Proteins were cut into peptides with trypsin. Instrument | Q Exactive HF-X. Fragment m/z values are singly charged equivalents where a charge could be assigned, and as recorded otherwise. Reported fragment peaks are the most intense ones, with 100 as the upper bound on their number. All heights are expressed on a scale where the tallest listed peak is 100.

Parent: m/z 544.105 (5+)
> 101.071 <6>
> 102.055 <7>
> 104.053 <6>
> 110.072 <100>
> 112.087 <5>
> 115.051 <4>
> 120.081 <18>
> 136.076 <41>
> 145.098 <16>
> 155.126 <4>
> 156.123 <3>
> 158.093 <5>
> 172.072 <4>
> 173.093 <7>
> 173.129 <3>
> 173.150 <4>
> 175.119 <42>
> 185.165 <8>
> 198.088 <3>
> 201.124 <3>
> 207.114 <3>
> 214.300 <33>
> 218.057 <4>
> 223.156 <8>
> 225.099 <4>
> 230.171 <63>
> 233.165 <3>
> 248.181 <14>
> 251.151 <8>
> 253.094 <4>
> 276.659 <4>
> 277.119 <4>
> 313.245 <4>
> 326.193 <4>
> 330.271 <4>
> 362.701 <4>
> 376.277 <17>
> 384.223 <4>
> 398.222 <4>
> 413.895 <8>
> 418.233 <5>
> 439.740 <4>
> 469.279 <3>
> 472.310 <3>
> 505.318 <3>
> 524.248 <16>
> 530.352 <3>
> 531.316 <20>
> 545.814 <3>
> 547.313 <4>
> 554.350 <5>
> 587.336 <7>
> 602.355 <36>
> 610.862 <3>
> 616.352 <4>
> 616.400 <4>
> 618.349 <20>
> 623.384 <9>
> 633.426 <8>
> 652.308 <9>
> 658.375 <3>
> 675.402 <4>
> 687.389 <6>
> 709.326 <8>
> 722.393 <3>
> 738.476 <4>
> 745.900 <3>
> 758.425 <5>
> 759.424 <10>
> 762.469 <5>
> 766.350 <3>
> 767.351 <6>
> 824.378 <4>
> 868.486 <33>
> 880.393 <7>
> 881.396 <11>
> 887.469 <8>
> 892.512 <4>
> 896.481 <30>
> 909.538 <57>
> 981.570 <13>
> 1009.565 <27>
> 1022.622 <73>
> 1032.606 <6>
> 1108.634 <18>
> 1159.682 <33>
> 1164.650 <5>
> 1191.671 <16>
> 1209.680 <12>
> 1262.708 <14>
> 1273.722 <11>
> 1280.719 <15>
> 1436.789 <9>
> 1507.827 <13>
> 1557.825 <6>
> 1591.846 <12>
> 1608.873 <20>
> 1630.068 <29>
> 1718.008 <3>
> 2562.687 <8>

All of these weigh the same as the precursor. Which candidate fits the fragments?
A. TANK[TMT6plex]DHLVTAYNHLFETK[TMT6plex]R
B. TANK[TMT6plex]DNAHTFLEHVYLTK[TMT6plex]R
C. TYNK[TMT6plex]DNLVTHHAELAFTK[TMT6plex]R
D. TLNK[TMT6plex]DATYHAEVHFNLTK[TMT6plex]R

Choice A, TANK[TMT6plex]DHLVTAYNHLFETK[TMT6plex]R. Per candidate, the matched b and y ions number 19 for A, 4 for B, 2 for C and 2 for D.

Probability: 99%
Annotated peaks:
m/z 110.072: H immonium
m/z 1022.622: y6
m/z 230.171: whole tag
m/z 909.538: y5
m/z 175.119: y1
m/z 136.076: Y immonium
m/z 868.486: a6
m/z 1159.682: y7
m/z 896.481: b6
m/z 1009.565: b7
m/z 1608.873: y11
m/z 1108.634: b8
m/z 120.081: F immonium
m/z 1191.671: b9-H2O
m/z 145.098: a2
m/z 1280.719: b10
m/z 1262.708: b10-H2O
m/z 1507.827: y10
m/z 981.570: a7
m/z 1591.846: y11-NH3
m/z 1209.680: b9
m/z 1273.722: y8
m/z 759.424: b5
m/z 1436.789: y9
m/z 251.151: HL internal
m/z 633.426: y3
m/z 223.156: HL-CO internal
m/z 102.055: E immonium
m/z 173.093: b2
m/z 587.336: NK[TMT6plex]D internal
m/z 1557.825: b12
m/z 112.087: R-NH3 immonium
m/z 158.093: y1-NH3
m/z 762.469: y4
m/z 439.740: b6-H2O²⁺
m/z 616.400: y3-NH3
m/z 277.119: FE internal
m/z 253.094: DH internal
m/z 225.099: DH-CO internal
m/z 892.512: y5-NH3
m/z 398.222: HLF internal
m/z 201.124: VT internal
m/z 545.814: b8-H2O²⁺
m/z 472.310: NK[TMT6plex] internal
m/z 745.900: y10-NH3²⁺
m/z 722.393: b11²⁺
m/z 173.129: VT-CO internal
m/z 658.375: ANK[TMT6plex]D internal